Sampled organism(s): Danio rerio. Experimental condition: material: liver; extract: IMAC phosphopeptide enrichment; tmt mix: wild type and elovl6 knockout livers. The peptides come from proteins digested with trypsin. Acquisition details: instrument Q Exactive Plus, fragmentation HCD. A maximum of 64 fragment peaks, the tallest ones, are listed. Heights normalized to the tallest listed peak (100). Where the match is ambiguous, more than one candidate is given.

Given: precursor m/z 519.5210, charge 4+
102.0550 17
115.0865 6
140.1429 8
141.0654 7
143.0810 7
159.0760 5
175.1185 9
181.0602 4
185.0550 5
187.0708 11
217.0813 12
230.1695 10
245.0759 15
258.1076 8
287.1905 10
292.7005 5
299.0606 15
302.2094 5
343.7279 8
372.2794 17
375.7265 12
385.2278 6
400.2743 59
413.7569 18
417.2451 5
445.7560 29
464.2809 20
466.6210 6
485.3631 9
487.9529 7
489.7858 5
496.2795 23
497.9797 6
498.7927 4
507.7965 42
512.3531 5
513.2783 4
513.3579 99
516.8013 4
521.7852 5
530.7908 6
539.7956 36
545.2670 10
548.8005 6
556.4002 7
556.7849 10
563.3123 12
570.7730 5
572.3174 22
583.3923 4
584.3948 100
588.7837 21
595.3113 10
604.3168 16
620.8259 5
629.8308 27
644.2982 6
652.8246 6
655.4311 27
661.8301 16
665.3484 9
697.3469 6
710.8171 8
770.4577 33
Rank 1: (tmt)-GILAADESTGT(ph)M(ox)AK(tmt)R
Assignment confidence: 98%
PTMs: a TMT 6/10/11-plex tag on the N-terminus, phosphorylation on T11, oxidation on M12 and a TMT 6/10/11-plex tag on K14; Molecular formula: C78[13C]8H150N21[15N]2O31PS; Monoisotopic mass: 2074.0536 Da; Error: +0.6 ppm; Intensity explained: 71%; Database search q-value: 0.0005; Protein: Fructose-bisphosphate aldolase B (aldob, Q8JH71); Residues: 29-43; Measured neutral mass: 2074.055 Da; Order not shown by the fragments: T9-T11, A13-K14
Fragment assignments:
ion	m/z
y1	175.1185
y3++	302.2094
y4++	375.7265
y7++	545.2670
y8++	588.7837
y10++	710.8171
b1	287.1905
b2	400.2743
b3	513.3579
b4	584.3948
b5	655.4311
b6	770.4577
y4-CH4SO++	343.7279
y5-H3PO4++	417.2451
y6-H3PO4++	445.7560
y7-H3PO4++	496.2795
y8-H3PO4++	539.7956
y8-CH4SO++	556.7849
y9-H3PO4++	604.3168
y9-H2O++	644.2982
y10-H3PO4++	661.8301
y11-H3PO4++	697.3469
a2	372.2794
a3	485.3631
a4	556.4002
AA-CO internal	115.0865
TG-H2O internal	141.0654
AA internal	143.0810
TG internal	159.0760
AD internal	187.0708
ES internal	217.0813
DE internal	245.0759
AAD internal	258.1076
imm. E	102.0550
whole tag	230.1695